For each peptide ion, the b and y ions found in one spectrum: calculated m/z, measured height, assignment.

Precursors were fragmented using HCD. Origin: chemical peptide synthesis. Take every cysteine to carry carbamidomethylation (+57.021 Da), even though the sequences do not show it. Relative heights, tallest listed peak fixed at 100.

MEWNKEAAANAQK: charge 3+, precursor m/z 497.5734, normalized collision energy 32
147.11:43 "y1"; 261.09:85 "b2"; 266.15:2 "y5++"; 275.17:28 "y2"; 301.67:4 "y6++"; 346.21:37 "y3"; 409.68:6 "b6++"; 445.20:3 "b7++"
447.17:7 "b3"; 460.25:56 "y4"; 465.75:31 "y9++"; 480.72:2 "b8++"; 522.78:36 "y10++"; 531.29:84 "y5"; 561.21:7 "b4"; 602.33:88 "y6"
615.81:66 "y11++"; 673.36:100 "y7"; 680.34:48 "y12++"; 689.31:6 "b5"; 802.41:79 "y8"; 818.35:10 "b6"; 889.39:10 "b7"; 930.50:32 "y9"
960.42:4 "b8"; 1031.46:2 "b9"; 1044.54:15 "y10"

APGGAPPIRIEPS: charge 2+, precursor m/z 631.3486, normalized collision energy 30
169.10:14 "b2"; 203.10:25 "y2"; 226.12:6 "b3"; 283.14:37 "b4"; 354.18:45 "b5"; 454.76:34 "y8++"; 530.30:7 "b11++"; 548.28:3 "b7"
595.83:26 "y12++"; 601.33:7 "y5"; 811.47:11 "y7"; 908.52:100 "y8"; 979.56:7 "y9"; 1036.58:5 "y10"; 1059.59:10 "b11"; 1093.60:25 "y11"

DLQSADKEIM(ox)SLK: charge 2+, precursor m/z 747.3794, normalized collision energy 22
147.11:32 "y1"; 229.12:18 "b2"; 260.20:11 "y2"; 347.23:9 "y3"; 357.18:31 "b3"; 444.21:15 "b4"; 494.26:13 "y4"; 515.25:7 "b5"
569.29:19 "y10++"; 574.27:11 "b10++"; 607.35:19 "y5"; 617.78:24 "b11++"; 630.27:35 "b6"; 633.32:83 "y11++"; 674.33:6 "b12++"; 689.87:100 "y12++"
736.39:20 "y6"; 864.49:47 "y7"; 887.41:11 "b8"; 979.51:24 "y8"; 1000.49:11 "b9"; 1050.55:13 "y9"; 1137.58:38 "y10"; 1147.53:9 "b10"
1234.56:6 "b11"; 1347.65:17 "b12"

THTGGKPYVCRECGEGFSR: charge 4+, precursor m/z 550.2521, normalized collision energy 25
239.11:30 "b2"; 539.57:26 "y13+++"; 582.30:4 "b6"; 620.28:15 "y16+++"; 629.26:7 "y10++"; 653.96:100 "y17+++"; 678.79:11 "y11++"; 760.32:7 "y12++"
808.85:26 "y13++"

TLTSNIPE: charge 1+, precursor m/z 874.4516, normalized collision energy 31
215.14:37 "b2"; 245.11:100 "y2"; 316.19:31 "b3"; 358.20:12 "y3"; 403.22:6 "b4"; 472.24:18 "y4"; 517.26:58 "b5"; 630.35:87 "b6"

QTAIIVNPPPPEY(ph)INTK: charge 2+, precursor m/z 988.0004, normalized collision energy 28
147.11:1 "y1"; 230.11:3 "b2"; 301.15:5 "b3"; 414.23:17 "b4"; 527.32:8 "b5"; 618.29:10 "y10++"; 626.39:5 "b6"; 740.43:5 "b7"
1041.47:15 "y8"; 1138.52:33 "y9"; 1235.57:100 "y10"; 1349.61:12 "y11"; 1448.68:9 "y12"; 1561.77:5 "y13"

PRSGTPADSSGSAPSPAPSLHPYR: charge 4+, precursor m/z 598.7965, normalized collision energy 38
175.12:12 "y1"; 254.16:4 "b2"; 286.65:2 "y4++"; 298.66:14 "b6++"; 334.18:5 "b7++"; 338.18:4 "y2"; 343.19:2 "y5++"; 346.52:2 "y9+++"
386.71:3 "y6++"; 391.69:15 "b8++"; 398.21:2 "b4"; 407.88:3 "y11+++"; 435.24:100 "y3"; 470.75:10 "y8++"; 499.26:35 "b5"; 507.24:2 "b11++"
519.28:27 "y9++"; 550.75:3 "b12++"; 562.80:12 "y10++"; 572.29:22 "y4"; 596.32:2 "b6"; 611.32:7 "y11++"; 667.35:20 "b7"; 685.38:7 "y5"
690.36:2 "y13++"; 772.41:10 "y6"; 782.38:32 "b8"; 869.46:69 "y7"; 940.50:13 "y8"; 1013.46:4 "b11"; 1037.55:31 "y9"; 1100.50:2 "b12"
1124.58:10 "y10"; 1171.53:3 "b13"; 1221.64:7 "y11"